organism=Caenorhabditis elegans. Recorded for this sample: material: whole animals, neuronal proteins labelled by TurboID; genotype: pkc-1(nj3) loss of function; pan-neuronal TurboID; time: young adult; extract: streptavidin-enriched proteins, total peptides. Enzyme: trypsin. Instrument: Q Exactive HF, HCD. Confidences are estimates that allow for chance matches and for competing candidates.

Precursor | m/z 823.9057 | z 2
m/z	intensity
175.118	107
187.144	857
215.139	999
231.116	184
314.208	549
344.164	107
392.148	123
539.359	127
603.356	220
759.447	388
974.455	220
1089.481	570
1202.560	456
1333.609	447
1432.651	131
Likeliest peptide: TLVMLDDQGEQLER
Certainty: 0.90
Modified residues: none
Molecular formula: C68H115N19O26S
Theoretical neutral mass: 1645.7981 Da
Explained intensity: 80%
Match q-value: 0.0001
Taxon: Caenorhabditis elegans
Observed mass: 1645.797 Da
Order taken from the database: T1-L2, D7-E13
Fragment matches:
y1 175.118
y8 974.455
y9 1089.481
y10 1202.560
y11 1333.609
b2 215.139
b3 314.208
a2 187.144
int. VM 231.116